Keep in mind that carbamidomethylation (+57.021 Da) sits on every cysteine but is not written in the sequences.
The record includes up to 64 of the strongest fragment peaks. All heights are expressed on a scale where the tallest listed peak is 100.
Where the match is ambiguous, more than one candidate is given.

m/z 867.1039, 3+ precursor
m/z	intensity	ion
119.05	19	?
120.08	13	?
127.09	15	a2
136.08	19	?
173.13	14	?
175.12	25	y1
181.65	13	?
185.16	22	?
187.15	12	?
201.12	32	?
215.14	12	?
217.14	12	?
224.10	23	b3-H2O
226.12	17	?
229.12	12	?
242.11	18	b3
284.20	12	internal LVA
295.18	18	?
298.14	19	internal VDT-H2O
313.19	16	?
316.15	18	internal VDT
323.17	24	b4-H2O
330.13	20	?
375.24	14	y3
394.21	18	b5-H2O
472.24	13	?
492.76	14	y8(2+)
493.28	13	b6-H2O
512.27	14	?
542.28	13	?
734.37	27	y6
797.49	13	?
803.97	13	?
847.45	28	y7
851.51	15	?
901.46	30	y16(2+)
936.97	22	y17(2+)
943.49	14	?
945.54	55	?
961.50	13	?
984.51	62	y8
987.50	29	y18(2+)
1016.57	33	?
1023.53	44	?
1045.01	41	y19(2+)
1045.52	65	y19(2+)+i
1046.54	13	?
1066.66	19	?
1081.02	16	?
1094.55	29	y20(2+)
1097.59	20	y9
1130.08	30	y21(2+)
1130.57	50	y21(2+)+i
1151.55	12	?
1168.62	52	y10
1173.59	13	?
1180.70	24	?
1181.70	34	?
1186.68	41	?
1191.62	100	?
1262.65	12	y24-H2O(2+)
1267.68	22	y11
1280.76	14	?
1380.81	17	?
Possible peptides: {"GPSVAVDTACSSSLVAIHLACQSLR": "confident, 99%"}
Cleavages seen: 15 of 24; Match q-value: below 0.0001; Taxon: Mycobacterium tuberculosis; Neutral mass: 2598.290 Da

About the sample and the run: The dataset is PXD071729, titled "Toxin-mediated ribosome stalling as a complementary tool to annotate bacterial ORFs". Material from Mycobacterium tuberculosis H37Rv was analysed. Enzymatic digestion was performed using trypsin. Source instrument: Orbitrap Eclipse.